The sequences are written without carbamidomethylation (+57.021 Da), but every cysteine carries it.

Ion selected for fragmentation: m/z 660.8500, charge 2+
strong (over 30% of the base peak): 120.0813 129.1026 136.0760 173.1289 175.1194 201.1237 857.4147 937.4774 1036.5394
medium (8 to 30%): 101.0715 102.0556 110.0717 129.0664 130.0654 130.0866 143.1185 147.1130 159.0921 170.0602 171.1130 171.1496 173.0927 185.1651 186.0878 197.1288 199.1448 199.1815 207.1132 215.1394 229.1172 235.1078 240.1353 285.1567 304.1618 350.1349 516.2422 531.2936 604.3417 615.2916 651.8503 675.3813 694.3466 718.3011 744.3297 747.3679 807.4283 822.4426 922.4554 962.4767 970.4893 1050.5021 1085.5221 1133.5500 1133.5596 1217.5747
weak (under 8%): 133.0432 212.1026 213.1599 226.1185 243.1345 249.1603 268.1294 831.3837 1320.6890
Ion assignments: 175.12 is y1 +R; 604.34 is y6; 675.38 is y7 +A; 822.44 is y8 +F; 937.48 is y9 +D; 1036.54 is y10 +V; 186.09 is b2 +QG; 285.16 is b3 +V; 268.13 is b3-NH3; 101.07 is a1; 651.85 is parent-H2O++; 1320.69 is parent; 120.08 is immonium F
Best hit: QGVVDFAGATLSR
Match confidence: 99%
Share of listed intensity explained: 27%
Cleavages seen: 7 of 12
From protein: NOT1 (Tb10.70.6450, Q38C90)
Location: 1585-1597
Species: Trypanosoma brucei
Measured neutral mass: 1319.685 Da
Stretches of unproven order: Q1-G2, G8-S12

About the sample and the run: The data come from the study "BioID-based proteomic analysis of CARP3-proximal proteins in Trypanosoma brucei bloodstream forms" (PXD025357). Organism: Trypanosoma brucei. Conditions of this sample: material: cells; time: bloodstream form. Proteolysis: trypsin. The peptides were measured on Q Exactive. The peak lists were processed by MaxQuant, which moves fragments of known charge to their 1+ m/z.